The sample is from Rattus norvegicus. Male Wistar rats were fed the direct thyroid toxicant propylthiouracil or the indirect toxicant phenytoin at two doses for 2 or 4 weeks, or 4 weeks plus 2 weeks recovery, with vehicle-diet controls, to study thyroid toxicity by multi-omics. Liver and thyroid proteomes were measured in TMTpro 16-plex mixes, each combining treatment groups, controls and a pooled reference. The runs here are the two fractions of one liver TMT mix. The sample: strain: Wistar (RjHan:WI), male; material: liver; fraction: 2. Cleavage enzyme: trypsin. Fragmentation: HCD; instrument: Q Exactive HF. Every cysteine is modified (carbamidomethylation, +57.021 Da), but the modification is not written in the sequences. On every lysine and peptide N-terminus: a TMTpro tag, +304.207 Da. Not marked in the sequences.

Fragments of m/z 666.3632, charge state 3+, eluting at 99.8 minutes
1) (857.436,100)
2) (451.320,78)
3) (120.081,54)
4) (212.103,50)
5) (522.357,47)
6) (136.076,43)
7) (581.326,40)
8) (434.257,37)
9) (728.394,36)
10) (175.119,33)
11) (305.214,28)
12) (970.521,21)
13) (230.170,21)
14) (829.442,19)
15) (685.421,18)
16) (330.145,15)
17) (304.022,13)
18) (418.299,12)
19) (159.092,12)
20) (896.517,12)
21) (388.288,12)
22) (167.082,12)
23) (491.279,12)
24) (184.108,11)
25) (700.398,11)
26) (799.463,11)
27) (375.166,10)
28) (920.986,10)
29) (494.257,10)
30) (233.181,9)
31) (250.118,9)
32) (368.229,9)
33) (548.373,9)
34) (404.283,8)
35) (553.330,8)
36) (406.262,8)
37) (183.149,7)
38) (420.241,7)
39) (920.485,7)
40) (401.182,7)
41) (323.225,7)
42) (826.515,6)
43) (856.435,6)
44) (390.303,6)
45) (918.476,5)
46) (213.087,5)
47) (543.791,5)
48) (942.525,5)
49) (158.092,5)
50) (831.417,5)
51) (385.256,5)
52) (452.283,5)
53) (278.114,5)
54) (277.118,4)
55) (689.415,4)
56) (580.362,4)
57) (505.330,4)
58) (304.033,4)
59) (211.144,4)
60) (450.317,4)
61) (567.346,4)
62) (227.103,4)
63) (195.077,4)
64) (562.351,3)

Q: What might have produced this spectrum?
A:
1) EFFEIMPNYAK: confident, 99%

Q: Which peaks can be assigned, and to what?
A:
m/z 857.436: b4+
m/z 451.320: y1+
m/z 120.081: immonium F
m/z 212.103: int PN
m/z 522.357: y2+
m/z 136.076: immonium Y
m/z 581.326: b2+
m/z 434.257: b1+
m/z 728.394: b3+
m/z 305.214: cleaved tag
m/z 970.521: b5+
m/z 829.442: a4+
m/z 685.421: y3+
m/z 896.517: y5+
m/z 184.108: int PN-CO
m/z 700.398: a3+
m/z 799.463: y4+
m/z 375.166: int PNY
m/z 250.118: int NY-CO
m/z 553.330: a2+
m/z 406.262: a1+
m/z 942.525: a5+
m/z 278.114: int NY
m/z 277.118: int FE
m/z 505.330: y2-NH3+

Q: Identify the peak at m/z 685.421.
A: m/z 685.421, ion y3+, the last 3 residues (YAK), charge 1+.

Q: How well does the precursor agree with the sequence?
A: Theoretical m/z 666.3614; mass error +2.6 ppm.

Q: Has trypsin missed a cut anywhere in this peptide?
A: None present.

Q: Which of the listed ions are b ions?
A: b1, b2, b3, b4 and b5.